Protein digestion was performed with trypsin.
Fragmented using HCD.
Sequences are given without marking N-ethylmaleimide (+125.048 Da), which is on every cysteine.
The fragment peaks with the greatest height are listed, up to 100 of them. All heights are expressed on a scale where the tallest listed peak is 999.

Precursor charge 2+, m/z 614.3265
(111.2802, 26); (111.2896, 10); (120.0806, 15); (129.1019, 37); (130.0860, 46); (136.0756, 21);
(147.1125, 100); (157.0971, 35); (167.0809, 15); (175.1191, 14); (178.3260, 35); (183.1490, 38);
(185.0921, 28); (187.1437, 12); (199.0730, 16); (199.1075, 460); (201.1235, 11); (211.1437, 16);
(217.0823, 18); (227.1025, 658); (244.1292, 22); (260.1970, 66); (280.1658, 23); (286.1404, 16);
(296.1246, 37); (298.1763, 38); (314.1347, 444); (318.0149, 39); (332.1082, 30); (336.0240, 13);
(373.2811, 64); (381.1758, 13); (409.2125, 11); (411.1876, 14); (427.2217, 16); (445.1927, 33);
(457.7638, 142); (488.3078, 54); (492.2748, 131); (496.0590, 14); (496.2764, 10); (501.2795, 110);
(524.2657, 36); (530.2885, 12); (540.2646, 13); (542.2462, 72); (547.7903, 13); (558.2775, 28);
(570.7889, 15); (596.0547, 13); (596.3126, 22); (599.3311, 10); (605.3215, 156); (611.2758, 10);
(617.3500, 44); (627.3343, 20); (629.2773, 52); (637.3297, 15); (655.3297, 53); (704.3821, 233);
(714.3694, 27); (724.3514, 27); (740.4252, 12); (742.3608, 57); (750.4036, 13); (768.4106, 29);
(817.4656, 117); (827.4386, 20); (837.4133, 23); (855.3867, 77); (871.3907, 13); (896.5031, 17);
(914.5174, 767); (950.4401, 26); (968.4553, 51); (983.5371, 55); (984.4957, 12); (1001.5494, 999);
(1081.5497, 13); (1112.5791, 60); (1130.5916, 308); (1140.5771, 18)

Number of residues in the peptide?
The peptide is 11 residues long.

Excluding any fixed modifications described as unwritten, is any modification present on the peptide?
No, none to report.

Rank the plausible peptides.
PESPISEDLLK (prob. 99%)

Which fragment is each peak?
y1: 147.1125
y2: 260.1970
y3: 373.2811
y4: 488.3078
y5: 617.3500
y6: 704.3821
y7: 817.4656
y8: 914.5174
y8^2+: 457.7638
y9: 1001.5494
y9^2+: 501.2795
y10: 1130.5916
b2: 227.1025
b3: 314.1347
b4: 411.1876
b5: 524.2657
b9: 968.4553
b10: 1081.5497
y1-H2O: 129.1019
y1-NH3: 130.0860
y8-H2O: 896.5031
y9-H2O: 983.5371
y9-H2O^2+: 492.2748
y10-H2O: 1112.5791
b3-H2O: 296.1246
b9-H2O: 950.4401
a2: 199.1075
a3: 286.1404
a5: 496.2764
p-H2O^2+: 605.3215
SP-CO internal: 157.0971
SP-H2O internal: 167.0809
PI-CO internal: 183.1490
SP internal: 185.0921
ES-H2O internal: 199.0730
IS internal: 201.1235
PI internal: 211.1437
ES internal: 217.0823
SPI-H2O internal: 280.1658
SPI internal: 298.1763
SED internal: 332.1082
ESPI internal: 427.2217
ISED internal: 445.1927
PISED internal: 542.2462
PISEDL internal: 655.3297

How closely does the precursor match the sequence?
Theoretical m/z = 614.3270, thus error = -0.8 ppm.